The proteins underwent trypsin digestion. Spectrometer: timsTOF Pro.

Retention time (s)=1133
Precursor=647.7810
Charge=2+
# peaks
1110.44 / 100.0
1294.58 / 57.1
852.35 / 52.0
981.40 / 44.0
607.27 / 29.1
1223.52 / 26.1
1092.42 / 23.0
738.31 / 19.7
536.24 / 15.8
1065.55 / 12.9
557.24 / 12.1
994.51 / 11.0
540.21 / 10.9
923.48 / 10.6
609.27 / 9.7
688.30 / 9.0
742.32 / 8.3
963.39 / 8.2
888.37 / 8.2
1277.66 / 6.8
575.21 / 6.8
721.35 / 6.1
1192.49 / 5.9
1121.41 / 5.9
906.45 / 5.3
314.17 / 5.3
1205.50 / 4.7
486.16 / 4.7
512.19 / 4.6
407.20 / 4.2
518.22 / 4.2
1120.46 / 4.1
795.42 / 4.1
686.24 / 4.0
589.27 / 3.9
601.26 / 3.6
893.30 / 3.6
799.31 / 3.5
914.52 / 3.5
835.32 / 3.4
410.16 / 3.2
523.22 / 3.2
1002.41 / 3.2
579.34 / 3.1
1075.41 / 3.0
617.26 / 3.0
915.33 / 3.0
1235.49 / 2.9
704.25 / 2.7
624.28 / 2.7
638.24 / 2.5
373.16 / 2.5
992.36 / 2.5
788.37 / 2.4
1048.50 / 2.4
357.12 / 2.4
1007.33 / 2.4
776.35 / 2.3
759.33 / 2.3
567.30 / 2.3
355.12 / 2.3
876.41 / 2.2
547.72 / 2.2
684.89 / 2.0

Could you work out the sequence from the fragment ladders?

The precursor ion (m/z 647.7810, charge 2+) has a neutral mass of 1293.547 Da.

From a start of water plus a proton (19.018), the y ions read from the C-terminal end:
y 407.20: +388.18 = a gap, not read here
y 536.24: +129.04 = E
y 607.27: +71.03 = A
y 738.31: +131.04 = M
y 852.35: +114.04 = N
y 981.40: +129.05 = E
y 1110.44: +129.04 = E
y 1223.52: +113.08 = L/I
MH+ minus the last y ion: 71.03 = A

We read the b series from the N-terminus, starting from a proton (1.007):
b 314.17: +313.16 = a gap, not read here
b 688.30: +374.13 = a gap, not read here
b 759.33: +71.03 = A
b 888.37: +129.04 = E
Step from the last b ion to MH+ less water: 388.17 = a gap, not read here

That gives ALEENMAE[gap 388.18]; these steps do not settle the rest. L stands for leucine or isoleucine, which have the same mass.

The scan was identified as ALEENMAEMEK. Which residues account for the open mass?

Gap 388.18 -> MEK (388.178)
Whole peptide: calculated 1293.558 Da, measured 1293.547.

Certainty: secure, 99%
Assignments: 314.17 -> b3, 407.20 -> y3, 518.22 -> y4-H2O, 536.24 -> y4, 589.27 -> y5-H2O, 607.27 -> y5, 688.30 -> b6, 738.31 -> y6, 742.32 -> b7-NH3, 759.33 -> b7, 835.32 -> y7-NH3, 852.35 -> y7, 888.37 -> b8, 963.39 -> y8-H2O, 981.40 -> y8, 1092.42 -> y9-H2O, 1110.44 -> y9, 1205.50 -> y10-H2O, 1223.52 -> y10